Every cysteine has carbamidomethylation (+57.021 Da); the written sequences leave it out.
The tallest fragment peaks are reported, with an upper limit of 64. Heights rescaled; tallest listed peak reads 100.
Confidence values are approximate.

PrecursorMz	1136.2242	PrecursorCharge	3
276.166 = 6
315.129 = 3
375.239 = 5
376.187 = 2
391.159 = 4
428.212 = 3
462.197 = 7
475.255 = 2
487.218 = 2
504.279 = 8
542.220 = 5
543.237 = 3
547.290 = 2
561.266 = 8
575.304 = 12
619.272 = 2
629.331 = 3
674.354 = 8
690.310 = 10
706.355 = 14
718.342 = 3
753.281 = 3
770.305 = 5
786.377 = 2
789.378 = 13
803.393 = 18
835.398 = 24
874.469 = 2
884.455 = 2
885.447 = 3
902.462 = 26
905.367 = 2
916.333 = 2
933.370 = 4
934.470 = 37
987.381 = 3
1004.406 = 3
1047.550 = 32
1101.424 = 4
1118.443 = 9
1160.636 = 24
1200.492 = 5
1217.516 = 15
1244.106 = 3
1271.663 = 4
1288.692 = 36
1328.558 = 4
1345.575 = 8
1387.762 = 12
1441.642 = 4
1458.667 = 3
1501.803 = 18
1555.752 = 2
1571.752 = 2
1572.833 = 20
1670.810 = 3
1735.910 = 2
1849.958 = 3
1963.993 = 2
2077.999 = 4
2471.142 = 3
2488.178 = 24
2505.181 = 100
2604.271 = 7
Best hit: IADQFVEVPGGTN(+0.98)NNNYANVQLIVEMAEVTR, 0.45 or IADQFVEVPGGTNN(+0.98)NNYANVQLIVEMAEVTR, 0.40 or IADQFVEVPGGTNNN(+0.98)NYANVQLIVEMAEVTR, 0.05
Fragment assignments, assuming the first:
  276.166 y2
  375.239 y3
  504.279 y4
  706.355 y6
  835.398 y7
  934.470 y8
  1047.550 y9
  1160.636 y10
  1288.692 y11
  1387.762 y12
  1501.803 y13
  1572.833 y14
  1735.910 y15
  1849.958 y16
  1963.993 y17
  2604.271 y24
  428.212 b4
  674.354 b6
  803.393 b7
  902.462 b8
  1271.663 y11-NH3
  2488.178 y23-NH3
  1244.106 y23-H2O++
  884.455 b8-H2O
  874.469 a8
  315.129 internal ADQ
  376.187 internal FVE
  391.159 internal DQF
  462.197 internal ADQF
  475.255 internal FVEV
  542.220 internal PGGTN(+0.98)N

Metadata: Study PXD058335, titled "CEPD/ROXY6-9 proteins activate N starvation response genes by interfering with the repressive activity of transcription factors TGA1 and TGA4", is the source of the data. Organism of origin: Arabidopsis thaliana. The sample: strain: Col-0; material: root; treatment: biotin 150 µM, 1 h; extract: streptavidin pull-down of biotinylated proteins. The protease used was trypsin. Analysis was carried out on Q Exactive HF. Multiply charged fragments may be listed at their singly charged m/z, since the data were charge-deconvoluted.